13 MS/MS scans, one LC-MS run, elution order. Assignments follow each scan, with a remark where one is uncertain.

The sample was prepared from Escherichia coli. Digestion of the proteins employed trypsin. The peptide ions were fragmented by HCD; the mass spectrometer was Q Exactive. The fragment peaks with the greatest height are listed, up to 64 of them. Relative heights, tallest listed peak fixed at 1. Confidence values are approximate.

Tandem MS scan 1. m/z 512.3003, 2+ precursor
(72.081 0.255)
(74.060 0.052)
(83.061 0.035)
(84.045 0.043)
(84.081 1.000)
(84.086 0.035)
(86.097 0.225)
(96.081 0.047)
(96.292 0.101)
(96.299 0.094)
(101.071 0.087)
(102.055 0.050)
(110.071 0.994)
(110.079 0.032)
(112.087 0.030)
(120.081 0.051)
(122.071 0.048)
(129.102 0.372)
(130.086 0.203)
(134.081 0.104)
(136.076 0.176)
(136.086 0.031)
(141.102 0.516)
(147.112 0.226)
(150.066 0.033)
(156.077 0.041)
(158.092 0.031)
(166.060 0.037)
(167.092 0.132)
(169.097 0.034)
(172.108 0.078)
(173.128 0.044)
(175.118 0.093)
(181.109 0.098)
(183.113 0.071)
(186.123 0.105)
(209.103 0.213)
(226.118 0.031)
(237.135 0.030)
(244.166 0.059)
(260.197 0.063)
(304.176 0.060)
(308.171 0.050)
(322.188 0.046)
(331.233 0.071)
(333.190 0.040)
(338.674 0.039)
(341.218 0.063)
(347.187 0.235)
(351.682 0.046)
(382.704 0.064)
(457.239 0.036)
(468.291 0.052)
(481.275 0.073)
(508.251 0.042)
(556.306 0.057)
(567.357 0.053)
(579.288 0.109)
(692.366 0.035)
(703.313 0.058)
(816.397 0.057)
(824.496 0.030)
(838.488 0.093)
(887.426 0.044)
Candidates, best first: {"[Carbamidomethyl]-KGVDVHALK": "45%", "K[Carbamidomethyl]GVDVHALK": "25%", "other": "30%"}
The doubt is over which residue is modified.
Peak assignments under the best match:
- immonium V, 72.081
- immonium K-NH3, 84.081
- immonium L/I, 86.097
- immonium H, 110.071
- y1-H2O, 129.102
- y1-NH3, 130.086
- y1, 147.112
- b1, 186.123
- b2-NH3, 226.118
- y2, 260.197
- int(VHA), 308.171
- int(HAL), 322.188
- y3, 331.233
- b6-NH3++, 338.674
- b6++, 347.187
- b7++, 382.704
- b4, 457.239
- y4, 468.291
- b5, 556.306
- y5, 567.357

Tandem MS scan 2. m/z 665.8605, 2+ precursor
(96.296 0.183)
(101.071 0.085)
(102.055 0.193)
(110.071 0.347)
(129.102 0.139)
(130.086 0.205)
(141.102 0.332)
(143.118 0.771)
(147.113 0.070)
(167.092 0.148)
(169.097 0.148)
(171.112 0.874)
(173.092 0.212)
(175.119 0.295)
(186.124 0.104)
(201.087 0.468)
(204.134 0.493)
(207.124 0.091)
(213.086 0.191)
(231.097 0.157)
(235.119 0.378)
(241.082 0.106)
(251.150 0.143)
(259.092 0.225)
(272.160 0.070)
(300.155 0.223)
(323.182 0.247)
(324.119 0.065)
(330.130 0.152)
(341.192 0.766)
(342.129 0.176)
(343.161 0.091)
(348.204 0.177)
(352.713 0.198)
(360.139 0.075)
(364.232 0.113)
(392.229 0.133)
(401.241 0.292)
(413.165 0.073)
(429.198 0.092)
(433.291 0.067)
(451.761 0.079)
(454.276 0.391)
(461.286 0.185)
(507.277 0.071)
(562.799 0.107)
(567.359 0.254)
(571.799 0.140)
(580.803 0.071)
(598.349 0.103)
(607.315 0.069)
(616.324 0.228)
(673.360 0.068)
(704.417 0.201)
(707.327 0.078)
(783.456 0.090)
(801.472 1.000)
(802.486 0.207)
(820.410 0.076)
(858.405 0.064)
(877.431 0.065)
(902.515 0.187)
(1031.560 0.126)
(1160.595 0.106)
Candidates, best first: {"VAEETPHLIH[Carbamidomethyl]K": "75%", "other": "25%"}
Peak assignments:
- immonium E, 102.055
- immonium H, 110.071
- y1-H2O, 129.102
- y1-NH3, 130.086
- a2, 143.118
- y1, 147.113
- b2, 171.112
- int(AE-CO), 173.092
- int(AE), 201.087
- int(PH-CO), 207.124
- int(ET-H2O), 213.086
- int(ET), 231.097
- int(PH), 235.119
- int(EE-H2O), 241.082
- int(HL), 251.150
- int(EE), 259.092
- a3, 272.160
- b3, 300.155
- y2-H2O, 323.182
- int(AEE), 330.130
- y2, 341.192
- int(EET-H2O), 342.129
- int(PHL), 348.204
- y5++, 352.713
- int(EET), 360.139
- int(HLI), 364.232
- y6++, 401.241
- b4, 429.198
- y7++, 451.761
- y3, 454.276
- int(PHLI), 461.286
- y8-H2O++, 507.277
- y4, 567.359
- y9-H2O++, 571.799
- y9++, 580.803
- y10-H2O++, 607.315
- y10++, 616.324
- y5, 704.417
- y6, 801.472
- b8, 877.431
- y7, 902.515
- y8, 1031.560
- y9, 1160.595

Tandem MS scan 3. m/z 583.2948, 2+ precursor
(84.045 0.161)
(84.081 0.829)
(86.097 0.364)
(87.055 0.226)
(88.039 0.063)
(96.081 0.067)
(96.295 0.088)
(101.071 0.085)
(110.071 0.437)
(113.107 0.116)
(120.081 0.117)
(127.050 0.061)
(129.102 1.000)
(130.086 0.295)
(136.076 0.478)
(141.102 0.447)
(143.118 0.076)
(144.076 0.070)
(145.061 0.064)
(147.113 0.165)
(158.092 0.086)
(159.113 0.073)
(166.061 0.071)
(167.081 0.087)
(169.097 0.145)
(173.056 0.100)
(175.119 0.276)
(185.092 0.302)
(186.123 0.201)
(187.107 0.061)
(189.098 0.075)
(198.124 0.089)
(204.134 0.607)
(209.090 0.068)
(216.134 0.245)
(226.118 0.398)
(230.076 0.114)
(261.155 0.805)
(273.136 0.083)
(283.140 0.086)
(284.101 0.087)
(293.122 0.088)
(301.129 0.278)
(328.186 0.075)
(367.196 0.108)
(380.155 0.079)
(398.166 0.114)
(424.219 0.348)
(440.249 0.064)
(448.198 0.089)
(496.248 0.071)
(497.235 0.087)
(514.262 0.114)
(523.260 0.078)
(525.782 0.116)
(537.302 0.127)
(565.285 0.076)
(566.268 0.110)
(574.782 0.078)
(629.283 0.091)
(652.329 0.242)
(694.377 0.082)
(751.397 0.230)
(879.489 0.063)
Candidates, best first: unassigned

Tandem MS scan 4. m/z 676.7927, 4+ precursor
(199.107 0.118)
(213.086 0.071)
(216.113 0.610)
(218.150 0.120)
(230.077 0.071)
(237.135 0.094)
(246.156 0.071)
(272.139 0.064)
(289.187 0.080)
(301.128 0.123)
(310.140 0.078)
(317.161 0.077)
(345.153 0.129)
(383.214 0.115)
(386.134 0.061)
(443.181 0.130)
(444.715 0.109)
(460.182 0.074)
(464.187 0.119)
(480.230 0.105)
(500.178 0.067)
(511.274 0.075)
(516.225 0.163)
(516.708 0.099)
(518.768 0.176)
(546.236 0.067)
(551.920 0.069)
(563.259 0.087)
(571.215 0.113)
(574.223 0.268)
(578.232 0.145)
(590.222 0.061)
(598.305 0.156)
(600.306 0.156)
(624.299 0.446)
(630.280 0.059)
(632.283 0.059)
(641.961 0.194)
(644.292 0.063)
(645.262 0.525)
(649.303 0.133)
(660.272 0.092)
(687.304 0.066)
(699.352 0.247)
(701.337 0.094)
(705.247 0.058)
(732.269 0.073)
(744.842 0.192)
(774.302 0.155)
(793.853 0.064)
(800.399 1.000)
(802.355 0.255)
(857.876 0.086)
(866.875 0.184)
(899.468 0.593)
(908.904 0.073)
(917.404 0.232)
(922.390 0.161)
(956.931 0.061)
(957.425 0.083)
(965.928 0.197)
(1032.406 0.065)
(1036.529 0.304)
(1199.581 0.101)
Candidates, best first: {"[Carbamidomethyl]-WTDNAEPTEDSSDYHVTTSQHAR": "75%", "other": "25%"}
Peak assignments:
- int(PT), 199.107
- a1, 216.113
- int(DN), 230.077
- int(HV), 237.135
- y2, 246.156
- int(YH), 301.128
- a2, 317.161
- b2, 345.153
- y3, 383.214
- b3, 460.182
- y4, 511.274
- y9++, 518.768
- b4, 574.223
- y5, 598.305
- y10++, 600.306
- y17+++, 644.292
- b5, 645.262
- y11-NH3++, 649.303
- y18+++, 687.304
- y6, 699.352
- y12++, 701.337
- y13++, 744.842
- b6, 774.302
- y14-NH3++, 793.853
- y7, 800.399
- y14++, 802.355
- y15-H2O++, 857.876
- y15++, 866.875
- y8, 899.468
- y16++, 917.404
- y17-H2O++, 956.931
- y17-NH3++, 957.425
- y17++, 965.928
- y9, 1036.529
- y10, 1199.581

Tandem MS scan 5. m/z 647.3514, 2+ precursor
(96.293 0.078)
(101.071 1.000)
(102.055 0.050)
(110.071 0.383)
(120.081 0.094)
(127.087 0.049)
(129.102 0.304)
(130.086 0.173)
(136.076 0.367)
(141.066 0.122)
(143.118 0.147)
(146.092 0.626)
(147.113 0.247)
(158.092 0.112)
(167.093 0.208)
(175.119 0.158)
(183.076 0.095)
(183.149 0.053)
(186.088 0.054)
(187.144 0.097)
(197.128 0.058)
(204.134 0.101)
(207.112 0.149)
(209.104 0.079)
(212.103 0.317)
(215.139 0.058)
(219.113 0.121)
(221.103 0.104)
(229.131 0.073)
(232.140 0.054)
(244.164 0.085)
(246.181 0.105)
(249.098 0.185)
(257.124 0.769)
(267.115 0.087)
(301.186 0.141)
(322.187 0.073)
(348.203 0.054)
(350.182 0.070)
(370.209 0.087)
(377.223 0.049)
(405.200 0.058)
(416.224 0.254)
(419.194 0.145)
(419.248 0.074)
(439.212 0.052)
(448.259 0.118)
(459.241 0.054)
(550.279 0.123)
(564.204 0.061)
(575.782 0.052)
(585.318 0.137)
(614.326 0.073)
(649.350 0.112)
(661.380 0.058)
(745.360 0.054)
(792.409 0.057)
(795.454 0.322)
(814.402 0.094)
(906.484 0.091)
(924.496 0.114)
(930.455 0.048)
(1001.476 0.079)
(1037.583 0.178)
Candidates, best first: {"[Carbamidomethyl]-AQIEPLHAMVK": "70%", "other": "30%"}
Peak assignments:
- a1, 101.071
- immonium E, 102.055
- immonium H, 110.071
- y1-H2O, 129.102
- y1-NH3, 130.086
- y1, 147.113
- int(HA), 209.104
- a2, 229.131
- y2, 246.181
- b2, 257.124
- int(LHA), 322.187
- int(PLH), 348.203
- b3, 370.209
- y3, 377.223
- int(HAMV), 439.212
- y4, 448.259
- b8++, 459.241
- int(PLHAM), 550.279
- y5, 585.318
- int(PLHAMV), 649.350
- y7, 795.454
- y8-H2O, 906.484
- y8, 924.496
- y9, 1037.583

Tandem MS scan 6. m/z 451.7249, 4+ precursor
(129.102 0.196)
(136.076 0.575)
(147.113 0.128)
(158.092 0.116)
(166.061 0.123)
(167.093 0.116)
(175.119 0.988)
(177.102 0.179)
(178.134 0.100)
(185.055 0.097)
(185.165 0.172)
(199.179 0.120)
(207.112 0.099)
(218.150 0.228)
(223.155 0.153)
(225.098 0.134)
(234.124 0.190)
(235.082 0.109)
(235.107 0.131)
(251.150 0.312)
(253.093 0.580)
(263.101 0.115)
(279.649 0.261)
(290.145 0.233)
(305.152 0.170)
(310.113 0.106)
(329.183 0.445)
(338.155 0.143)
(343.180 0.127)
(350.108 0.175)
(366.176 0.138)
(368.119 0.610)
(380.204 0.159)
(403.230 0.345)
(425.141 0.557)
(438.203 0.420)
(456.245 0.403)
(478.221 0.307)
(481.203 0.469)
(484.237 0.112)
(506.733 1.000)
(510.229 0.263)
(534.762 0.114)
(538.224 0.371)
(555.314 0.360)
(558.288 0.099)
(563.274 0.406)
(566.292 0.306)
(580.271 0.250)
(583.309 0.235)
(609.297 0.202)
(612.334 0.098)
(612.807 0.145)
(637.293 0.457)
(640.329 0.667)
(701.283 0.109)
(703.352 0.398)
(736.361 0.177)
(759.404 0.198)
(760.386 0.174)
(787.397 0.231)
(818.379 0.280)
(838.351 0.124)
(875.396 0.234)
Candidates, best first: {"DDHLVVLH[Carbamidomethyl]DHYLDR": "30%", "DDHLVVLHD[Carbamidomethyl]HYLDR": "25%", "[Carbamidomethyl]-DDHLVVLHDHYLDR": "5%", "DDHLVVLHDH[Carbamidomethyl]YLDR": "5%", "other": "35%"}
The doubt is over which residue is modified.
Peak assignments under the best match:
- immonium Y, 136.076
- y1-NH3, 158.092
- y1, 175.119
- y2, 290.145
- y7+++, 338.155
- b3-H2O, 350.108
- int(DHL), 366.176
- b3, 368.119
- y3, 403.230
- b4, 481.203
- y7++, 506.733
- y8++, 563.274
- y4, 566.292
- b5, 580.271
- y9++, 612.807
- y5, 703.352
- y6, 818.379

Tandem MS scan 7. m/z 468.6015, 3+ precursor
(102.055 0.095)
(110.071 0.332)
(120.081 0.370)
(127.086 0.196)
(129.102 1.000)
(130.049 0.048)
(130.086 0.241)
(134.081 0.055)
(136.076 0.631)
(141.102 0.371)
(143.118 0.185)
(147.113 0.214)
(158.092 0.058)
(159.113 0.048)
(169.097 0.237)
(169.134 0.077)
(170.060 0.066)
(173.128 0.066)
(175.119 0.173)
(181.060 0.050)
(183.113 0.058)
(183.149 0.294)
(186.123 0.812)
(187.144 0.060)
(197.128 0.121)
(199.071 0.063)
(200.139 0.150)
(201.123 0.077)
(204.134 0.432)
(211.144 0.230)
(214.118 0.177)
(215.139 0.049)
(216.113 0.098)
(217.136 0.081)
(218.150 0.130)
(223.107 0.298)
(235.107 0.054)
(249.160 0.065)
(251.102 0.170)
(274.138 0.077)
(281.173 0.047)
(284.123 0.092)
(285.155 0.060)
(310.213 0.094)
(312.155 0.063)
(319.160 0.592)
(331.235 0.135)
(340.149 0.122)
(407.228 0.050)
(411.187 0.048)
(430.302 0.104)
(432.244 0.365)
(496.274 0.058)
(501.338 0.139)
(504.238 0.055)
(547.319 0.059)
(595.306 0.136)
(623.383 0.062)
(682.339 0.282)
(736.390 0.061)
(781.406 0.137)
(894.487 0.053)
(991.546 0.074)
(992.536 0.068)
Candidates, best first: {"NVAKPLVSYID[Carbamidomethyl]K": "75%", "other": "25%"}
Peak assignments:
- y1-H2O, 129.102
- y1-NH3, 130.086
- immonium Y, 136.076
- y1, 147.113
- a2, 186.123
- b2, 214.118
- b3, 285.155
- int(PLV), 310.213
- y2, 319.160
- y3, 432.244
- y8++, 496.274
- y4, 595.306
- b6, 623.383
- y5, 682.339
- y6, 781.406
- y7, 894.487
- y8, 991.546

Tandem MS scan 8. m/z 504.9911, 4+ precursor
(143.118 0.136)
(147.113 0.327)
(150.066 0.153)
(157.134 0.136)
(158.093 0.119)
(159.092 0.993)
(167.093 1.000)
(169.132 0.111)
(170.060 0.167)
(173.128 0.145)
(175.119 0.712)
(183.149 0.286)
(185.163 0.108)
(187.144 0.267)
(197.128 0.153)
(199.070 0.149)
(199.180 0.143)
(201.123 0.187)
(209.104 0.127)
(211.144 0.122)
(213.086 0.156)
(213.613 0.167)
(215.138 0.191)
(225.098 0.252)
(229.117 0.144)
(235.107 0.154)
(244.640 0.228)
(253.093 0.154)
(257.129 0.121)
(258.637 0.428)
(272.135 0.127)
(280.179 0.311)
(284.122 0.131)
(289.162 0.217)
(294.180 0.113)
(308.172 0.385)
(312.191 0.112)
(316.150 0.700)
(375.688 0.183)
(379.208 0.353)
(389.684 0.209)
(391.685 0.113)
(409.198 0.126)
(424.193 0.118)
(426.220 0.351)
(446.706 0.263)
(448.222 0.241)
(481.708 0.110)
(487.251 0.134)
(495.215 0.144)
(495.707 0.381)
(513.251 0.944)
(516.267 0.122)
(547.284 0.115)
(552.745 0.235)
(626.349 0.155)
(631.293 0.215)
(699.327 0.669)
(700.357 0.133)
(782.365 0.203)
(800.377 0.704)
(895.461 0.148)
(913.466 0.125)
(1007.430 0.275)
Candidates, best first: {"[Carbamidomethyl]-HIAHDFNDPLTWSHNR": "65%", "H[Carbamidomethyl]IAHDFNDPLTWSHNR": "10%", "other": "25%"}
The doubt is over which residue is modified.
Peak assignments under the best match:
- y1-NH3, 158.093
- immonium W, 159.092
- a1, 167.093
- y1, 175.119
- int(PL-CO), 183.149
- int(LT-CO), 187.144
- int(LT-H2O), 197.128
- int(AH), 209.104
- int(PL), 211.144
- int(DP), 213.086
- y3++, 213.613
- int(LT), 215.138
- int(SH), 225.098
- int(HD), 253.093
- y4++, 257.129
- b4++, 258.637
- y2-NH3, 272.135
- a2, 280.179
- y2, 289.162
- int(PLT-H2O), 294.180
- b2, 308.172
- int(PLT), 312.191
- b5++, 316.150
- b3, 379.208
- b6++, 389.684
- y6-H2O++, 391.685
- y3-NH3, 409.198
- y3, 426.220
- b7++, 446.706
- b8-H2O++, 495.215
- b8-NH3++, 495.707
- y4, 513.251
- b4, 516.267
- b9++, 552.745
- b5, 631.293
- y5, 699.327
- y6-H2O, 782.365
- y6, 800.377
- y7, 913.466
- b8, 1007.430

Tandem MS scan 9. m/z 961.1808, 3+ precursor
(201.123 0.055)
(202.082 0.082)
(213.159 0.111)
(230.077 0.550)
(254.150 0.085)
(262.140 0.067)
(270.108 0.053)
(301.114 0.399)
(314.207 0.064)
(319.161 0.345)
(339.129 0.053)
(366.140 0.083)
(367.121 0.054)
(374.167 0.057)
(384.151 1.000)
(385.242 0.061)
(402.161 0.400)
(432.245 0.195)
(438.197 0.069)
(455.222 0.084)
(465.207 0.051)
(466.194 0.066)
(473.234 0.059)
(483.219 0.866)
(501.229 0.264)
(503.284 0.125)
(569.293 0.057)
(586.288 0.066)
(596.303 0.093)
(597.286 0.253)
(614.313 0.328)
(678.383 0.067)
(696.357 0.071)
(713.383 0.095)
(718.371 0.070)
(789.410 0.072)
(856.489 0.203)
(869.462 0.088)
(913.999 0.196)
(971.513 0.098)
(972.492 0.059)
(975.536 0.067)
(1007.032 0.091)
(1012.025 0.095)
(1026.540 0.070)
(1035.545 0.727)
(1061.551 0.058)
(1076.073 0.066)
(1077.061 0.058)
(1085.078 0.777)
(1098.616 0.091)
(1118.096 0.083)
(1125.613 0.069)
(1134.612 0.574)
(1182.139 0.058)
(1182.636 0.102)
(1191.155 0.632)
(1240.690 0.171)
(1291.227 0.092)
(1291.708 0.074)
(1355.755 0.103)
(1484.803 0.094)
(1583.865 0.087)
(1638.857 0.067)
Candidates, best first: {"[Carbamidomethyl]-GDATVLVVGADDKVETRPIVASQAIGDK": "70%", "other": "30%"}
Peak assignments:
- int(TV), 201.123
- a2, 202.082
- int(VL), 213.159
- b2, 230.077
- y2, 262.140
- b3, 301.114
- int(TVL), 314.207
- y3, 319.161
- a4, 374.167
- b4-H2O, 384.151
- int(ATVL), 385.242
- b4, 402.161
- y4, 432.245
- a5, 473.234
- b5-H2O, 483.219
- b5, 501.229
- y5, 503.284
- b6-H2O, 596.303
- b6, 614.313
- y13++, 678.383
- b7, 713.383
- y7, 718.371
- y8, 789.410
- y16++, 856.489
- b9, 869.462
- y17++, 913.999
- y18++, 971.513
- y19++, 1007.032
- y20-H2O++, 1026.540
- y20++, 1035.545
- y21-H2O++, 1076.073
- y21++, 1085.078
- y11, 1098.616
- y22-H2O++, 1125.613
- y22++, 1134.612
- y23-H2O++, 1182.139
- y23-NH3++, 1182.636
- y23++, 1191.155
- y24++, 1240.690
- y13, 1355.755
- y14, 1484.803
- y15, 1583.865

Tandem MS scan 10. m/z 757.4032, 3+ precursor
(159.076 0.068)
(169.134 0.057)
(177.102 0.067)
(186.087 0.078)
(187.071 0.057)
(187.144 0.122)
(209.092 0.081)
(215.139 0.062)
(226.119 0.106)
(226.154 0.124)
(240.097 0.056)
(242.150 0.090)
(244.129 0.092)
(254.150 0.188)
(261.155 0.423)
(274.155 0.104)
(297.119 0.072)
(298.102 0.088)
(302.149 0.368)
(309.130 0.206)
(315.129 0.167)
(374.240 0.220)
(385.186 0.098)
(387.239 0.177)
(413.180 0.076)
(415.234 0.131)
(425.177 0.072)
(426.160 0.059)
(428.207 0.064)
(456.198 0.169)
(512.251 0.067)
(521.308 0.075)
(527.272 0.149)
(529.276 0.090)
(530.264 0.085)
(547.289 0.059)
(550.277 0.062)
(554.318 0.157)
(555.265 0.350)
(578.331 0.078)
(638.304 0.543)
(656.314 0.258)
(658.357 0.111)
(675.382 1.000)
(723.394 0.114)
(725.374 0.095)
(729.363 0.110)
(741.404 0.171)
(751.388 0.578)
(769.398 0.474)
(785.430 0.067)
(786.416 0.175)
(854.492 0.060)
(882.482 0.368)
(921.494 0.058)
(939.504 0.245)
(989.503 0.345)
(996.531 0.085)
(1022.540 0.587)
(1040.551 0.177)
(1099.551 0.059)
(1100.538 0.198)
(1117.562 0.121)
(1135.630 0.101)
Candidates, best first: {"[Carbamidomethyl]-NHFVTILGTIQGEQPGFINK": "65%", "NH[Carbamidomethyl]FVTILGTIQGEQPGFINK": "5%", "other": "30%"}
The doubt is over which residue is modified.
Peak assignments under the best match:
- int(GT), 159.076
- int(QG), 186.087
- int(GE), 187.071
- int(TI-CO), 187.144
- int(TI), 215.139
- int(QP), 226.119
- int(IQ), 242.150
- y2-NH3, 244.129
- y2, 261.155
- int(QGE-H2O), 297.119
- int(PGF), 302.149
- b2, 309.130
- int(QGE), 315.129
- y3, 374.240
- int(PGFI), 415.234
- a3, 428.207
- b3, 456.198
- y4, 521.308
- a4, 527.272
- int(PGFIN), 529.276
- y10-H2O++, 550.277
- b4, 555.265
- y5, 578.331
- b5-H2O, 638.304
- b5, 656.314
- y6-NH3, 658.357
- y6, 675.382
- b13-H2O++, 725.374
- a6, 741.404
- b6, 769.398
- y7-NH3, 786.416
- a7, 854.492
- b7, 882.482
- b8-H2O, 921.494
- b8, 939.504
- y9, 989.503
- b9-H2O, 1022.540
- b9, 1040.551
- y10-H2O, 1099.551
- y10-NH3, 1100.538
- y10, 1117.562
- b10-H2O, 1135.630

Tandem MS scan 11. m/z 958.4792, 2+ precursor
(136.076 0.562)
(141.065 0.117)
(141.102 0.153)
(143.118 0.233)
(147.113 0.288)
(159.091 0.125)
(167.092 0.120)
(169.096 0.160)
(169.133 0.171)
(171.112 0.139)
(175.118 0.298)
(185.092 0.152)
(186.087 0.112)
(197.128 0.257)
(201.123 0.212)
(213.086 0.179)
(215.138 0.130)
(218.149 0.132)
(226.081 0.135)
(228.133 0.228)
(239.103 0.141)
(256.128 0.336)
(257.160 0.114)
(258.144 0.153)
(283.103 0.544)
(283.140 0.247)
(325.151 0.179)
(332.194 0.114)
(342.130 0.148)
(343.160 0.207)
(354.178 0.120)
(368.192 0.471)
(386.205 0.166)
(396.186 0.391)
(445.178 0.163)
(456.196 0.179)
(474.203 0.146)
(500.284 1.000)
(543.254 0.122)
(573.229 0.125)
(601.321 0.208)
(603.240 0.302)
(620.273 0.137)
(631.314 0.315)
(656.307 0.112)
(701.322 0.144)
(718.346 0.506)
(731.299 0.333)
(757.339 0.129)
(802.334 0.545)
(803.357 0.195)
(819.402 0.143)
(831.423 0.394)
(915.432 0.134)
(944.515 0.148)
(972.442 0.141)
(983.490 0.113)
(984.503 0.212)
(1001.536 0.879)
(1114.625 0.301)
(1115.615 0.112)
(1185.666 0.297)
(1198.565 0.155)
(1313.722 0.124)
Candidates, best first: {"[Carbamidomethyl]-TPSMEQAIGLLSGGNQQK": "75%", "other": "25%"}
Peak assignments:
- int(IG-CO), 143.118
- y1, 147.113
- int(IG), 171.112
- int(PS), 185.092
- int(LS), 201.123
- a2, 228.133
- b2, 256.128
- y2-H2O, 257.160
- y2-NH3, 258.144
- b3-H2O, 325.151
- b3, 343.160
- y3-NH3, 386.205
- int(PSME), 445.178
- b4-H2O, 456.196
- b4, 474.203
- int(PSMEQ), 573.229
- b5, 603.240
- y6, 631.314
- y7-NH3, 701.322
- y7, 718.346
- b6, 731.299
- b7, 802.334
- y8, 831.423
- b8, 915.432
- y9, 944.515
- b9, 972.442
- y10-NH3, 984.503
- y10, 1001.536
- y11, 1114.625
- y12, 1185.666
- y13, 1313.722

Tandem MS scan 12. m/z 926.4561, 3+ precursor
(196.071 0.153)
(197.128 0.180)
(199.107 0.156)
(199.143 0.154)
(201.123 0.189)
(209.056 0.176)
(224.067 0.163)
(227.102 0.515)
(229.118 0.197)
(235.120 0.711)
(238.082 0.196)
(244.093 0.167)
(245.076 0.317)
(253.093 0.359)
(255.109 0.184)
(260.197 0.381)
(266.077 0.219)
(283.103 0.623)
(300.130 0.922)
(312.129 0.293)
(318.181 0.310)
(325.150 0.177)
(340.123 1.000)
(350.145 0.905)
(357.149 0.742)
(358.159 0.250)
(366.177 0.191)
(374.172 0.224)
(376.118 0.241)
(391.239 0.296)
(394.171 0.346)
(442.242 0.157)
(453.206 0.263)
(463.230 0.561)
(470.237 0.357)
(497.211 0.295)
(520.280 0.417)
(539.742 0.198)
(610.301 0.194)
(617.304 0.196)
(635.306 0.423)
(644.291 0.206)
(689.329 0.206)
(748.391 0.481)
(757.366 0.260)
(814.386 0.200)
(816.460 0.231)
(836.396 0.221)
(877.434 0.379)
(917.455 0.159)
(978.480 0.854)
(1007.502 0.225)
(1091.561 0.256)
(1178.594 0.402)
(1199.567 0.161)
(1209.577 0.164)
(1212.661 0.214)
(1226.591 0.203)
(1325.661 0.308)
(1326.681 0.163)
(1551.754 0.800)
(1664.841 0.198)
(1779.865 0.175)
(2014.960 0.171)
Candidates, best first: {"[Carbamidomethyl]-NQGLFFPHDLPEFSLTEIDEMLK": "60%", "other": "40%"}
Peak assignments:
- int(PE-CO), 199.107
- int(SL), 201.123
- int(PE), 227.102
- int(DL), 229.118
- int(PH), 235.120
- int(DE), 245.076
- int(HD), 253.093
- y2, 260.197
- b2-NH3, 283.103
- b2, 300.130
- int(GLF), 318.181
- b3-NH3, 340.123
- int(PHD), 350.145
- b3, 357.149
- int(EID), 358.159
- int(HDL), 366.177
- int(PEF), 374.172
- int(DEM), 376.118
- y3, 391.239
- a4, 442.242
- b4-NH3, 453.206
- int(PHDL), 463.230
- b4, 470.237
- int(FPHD), 497.211
- y4, 520.280
- b5, 617.304
- y5, 635.306
- int(PHDLPE), 689.329
- y6, 748.391
- y7, 877.434
- y8, 978.480
- y17++, 1007.502
- y9, 1091.561
- y10, 1178.594
- b10-NH3, 1209.577
- b10, 1226.591
- y11, 1325.661
- y13, 1551.754
- y14, 1664.841
- y15, 1779.865

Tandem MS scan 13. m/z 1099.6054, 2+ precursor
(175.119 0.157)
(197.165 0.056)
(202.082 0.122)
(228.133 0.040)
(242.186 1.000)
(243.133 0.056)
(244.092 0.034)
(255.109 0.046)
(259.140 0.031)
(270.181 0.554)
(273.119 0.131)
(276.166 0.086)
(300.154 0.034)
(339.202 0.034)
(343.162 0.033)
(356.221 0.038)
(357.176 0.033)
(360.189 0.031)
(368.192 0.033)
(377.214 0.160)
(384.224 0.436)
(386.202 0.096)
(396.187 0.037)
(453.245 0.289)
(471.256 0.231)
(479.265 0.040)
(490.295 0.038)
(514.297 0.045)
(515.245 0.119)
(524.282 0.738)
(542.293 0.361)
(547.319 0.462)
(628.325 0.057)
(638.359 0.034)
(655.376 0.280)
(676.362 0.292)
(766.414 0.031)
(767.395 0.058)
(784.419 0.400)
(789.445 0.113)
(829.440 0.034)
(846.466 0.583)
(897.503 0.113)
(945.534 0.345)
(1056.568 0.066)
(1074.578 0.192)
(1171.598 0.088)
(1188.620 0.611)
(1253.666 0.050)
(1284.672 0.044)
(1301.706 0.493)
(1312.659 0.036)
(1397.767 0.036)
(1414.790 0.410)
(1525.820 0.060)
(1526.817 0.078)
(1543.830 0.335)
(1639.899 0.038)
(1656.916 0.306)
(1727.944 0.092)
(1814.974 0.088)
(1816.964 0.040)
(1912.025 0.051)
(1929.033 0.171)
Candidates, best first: {"[Carbamidomethyl]-VINSALELLNEVGIEGLTTR": "65%", "other": "35%"}
Peak assignments:
- y1, 175.119
- int(NS), 202.082
- int(IN), 228.133
- a2, 242.186
- int(LE), 243.133
- int(NE), 244.092
- int(NSA-H2O), 255.109
- y2-NH3, 259.140
- b2, 270.181
- int(NSA), 273.119
- y2, 276.166
- int(GIE), 300.154
- int(NEV), 343.162
- int(LNE), 357.176
- y3-NH3, 360.189
- y3, 377.214
- b3, 384.224
- int(INSA), 386.202
- b4-H2O, 453.245
- b4, 471.256
- y4, 490.295
- a5, 514.297
- b5-H2O, 524.282
- b5, 542.293
- y5, 547.319
- b6, 655.376
- y6, 676.362
- b7-H2O, 766.414
- b7-NH3, 767.395
- b7, 784.419
- y7, 789.445
- y8-NH3, 829.440
- y8, 846.466
- b8, 897.503
- y9, 945.534
- y10-H2O, 1056.568
- y10, 1074.578
- y11-NH3, 1171.598
- y11, 1188.620
- b11, 1253.666
- y12-NH3, 1284.672
- y12, 1301.706
- y13-NH3, 1397.767
- y13, 1414.790
- y14-H2O, 1525.820
- y14-NH3, 1526.817
- y14, 1543.830
- y15-NH3, 1639.899
- y15, 1656.916
- y16, 1727.944
- y17, 1814.974
- y18, 1929.033